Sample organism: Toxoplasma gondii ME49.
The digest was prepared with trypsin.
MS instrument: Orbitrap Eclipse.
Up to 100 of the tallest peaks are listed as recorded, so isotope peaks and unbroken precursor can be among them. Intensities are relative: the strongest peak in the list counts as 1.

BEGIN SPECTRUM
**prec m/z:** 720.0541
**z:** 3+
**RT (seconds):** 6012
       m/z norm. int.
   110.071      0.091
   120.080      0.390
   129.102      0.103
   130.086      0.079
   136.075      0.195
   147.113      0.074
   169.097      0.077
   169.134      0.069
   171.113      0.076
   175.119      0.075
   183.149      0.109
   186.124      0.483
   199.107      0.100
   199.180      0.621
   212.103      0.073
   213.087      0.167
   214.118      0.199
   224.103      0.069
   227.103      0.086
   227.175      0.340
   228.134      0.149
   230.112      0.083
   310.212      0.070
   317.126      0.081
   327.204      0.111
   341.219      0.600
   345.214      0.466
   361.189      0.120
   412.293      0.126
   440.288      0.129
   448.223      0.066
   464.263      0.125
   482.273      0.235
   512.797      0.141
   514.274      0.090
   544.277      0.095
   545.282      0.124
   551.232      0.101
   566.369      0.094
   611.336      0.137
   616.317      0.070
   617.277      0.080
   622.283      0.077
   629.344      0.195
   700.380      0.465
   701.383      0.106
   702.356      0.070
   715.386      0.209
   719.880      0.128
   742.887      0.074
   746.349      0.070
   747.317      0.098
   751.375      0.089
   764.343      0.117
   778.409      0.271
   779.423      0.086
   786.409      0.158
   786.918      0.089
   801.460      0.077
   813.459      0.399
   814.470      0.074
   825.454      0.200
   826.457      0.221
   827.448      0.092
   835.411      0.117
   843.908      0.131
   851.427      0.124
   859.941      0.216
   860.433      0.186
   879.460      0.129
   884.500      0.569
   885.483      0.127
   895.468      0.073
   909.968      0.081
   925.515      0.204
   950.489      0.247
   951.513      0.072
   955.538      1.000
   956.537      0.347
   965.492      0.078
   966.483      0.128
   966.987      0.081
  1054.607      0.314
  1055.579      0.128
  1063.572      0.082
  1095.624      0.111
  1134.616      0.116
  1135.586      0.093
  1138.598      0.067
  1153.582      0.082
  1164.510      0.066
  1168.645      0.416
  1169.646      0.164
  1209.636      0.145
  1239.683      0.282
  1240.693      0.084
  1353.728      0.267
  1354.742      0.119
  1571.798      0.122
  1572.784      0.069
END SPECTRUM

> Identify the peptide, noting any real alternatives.
LLNVFSMNANVAALAFHPTK
How sure: secure, 99%

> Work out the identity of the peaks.
110.071 imm H
120.080 imm F
129.102 y1-H2O
130.086 y1-NH3
147.113 y1
171.113 int VA
186.124 int NV-CO
199.107 int PT
199.180 a2
214.118 int NV
227.175 b2
228.134 int LN
317.126 int MNA
327.204 y3-H2O
341.219 b3
345.214 y3
361.189 int NVF
412.293 a4
440.288 b4
448.223 int NVFS
464.263 y4-H2O
482.273 y4
611.336 y5-H2O
629.344 y5
700.380 y6
701.383 y6 13C
742.887 y14 2+
786.409 y15 2+
813.459 y7
851.427 y16-NH3 2+
859.941 y16 2+
884.500 y8
955.538 y9
956.537 y9 13C
966.483 y18 2+
966.987 y18 2+ 13C
1054.607 y10
1168.645 y11
1169.646 y11 13C
1239.683 y12
1240.693 y12 13C
1353.728 y13
1354.742 y13 13C
1571.798 y15

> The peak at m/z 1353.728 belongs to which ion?
m/z 1353.728: y13, the last 13 residues (NANVAALAFHPTK), charge 1+.

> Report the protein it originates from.
WD-40 repeat protein (TGME49_234610, S8EWL0), residues 518 to 537.